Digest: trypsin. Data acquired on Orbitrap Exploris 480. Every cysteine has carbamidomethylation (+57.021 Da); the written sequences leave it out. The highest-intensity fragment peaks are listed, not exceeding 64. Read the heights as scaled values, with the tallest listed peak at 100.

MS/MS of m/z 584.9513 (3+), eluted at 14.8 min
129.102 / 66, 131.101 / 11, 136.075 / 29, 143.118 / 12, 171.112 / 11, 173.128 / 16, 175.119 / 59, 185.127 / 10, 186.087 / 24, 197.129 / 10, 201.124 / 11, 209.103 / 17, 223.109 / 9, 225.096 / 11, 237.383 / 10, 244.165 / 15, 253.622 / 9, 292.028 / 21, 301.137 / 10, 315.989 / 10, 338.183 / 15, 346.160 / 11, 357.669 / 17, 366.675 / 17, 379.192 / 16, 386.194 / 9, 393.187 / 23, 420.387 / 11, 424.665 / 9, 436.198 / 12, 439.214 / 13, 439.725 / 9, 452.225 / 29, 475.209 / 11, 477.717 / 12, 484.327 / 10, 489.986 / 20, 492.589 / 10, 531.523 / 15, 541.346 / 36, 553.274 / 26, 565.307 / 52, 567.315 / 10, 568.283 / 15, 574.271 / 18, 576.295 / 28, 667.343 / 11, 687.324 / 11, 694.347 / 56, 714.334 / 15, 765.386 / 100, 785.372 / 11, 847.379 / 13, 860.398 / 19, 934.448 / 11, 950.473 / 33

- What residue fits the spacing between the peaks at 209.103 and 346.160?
  The observed gap, 137.057, agrees with the residue mass of histidine (H), 137.059.

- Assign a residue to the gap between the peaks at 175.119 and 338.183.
  Spacing 163.064 -> tyrosine (Y), residue mass 163.063.

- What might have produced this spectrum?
  AHHEVGTAGQAEINYR 99%

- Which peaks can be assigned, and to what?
  136.075 Y immonium, 175.119 y1, 186.087 GQ internal, 209.103 b2, 338.183 y2, 346.160 b3, 357.669 b7-H2O++, 366.675 b7++, 393.187 b8-H2O++, 452.225 y3, 475.209 b4, 553.274 y10-NH3++, 565.307 y4, 574.271 b5, 694.347 y5, 714.334 b7-H2O, 765.386 y6, 785.372 b8-H2O, 860.398 b9, 950.473 y8

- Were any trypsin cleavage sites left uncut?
  None were missed.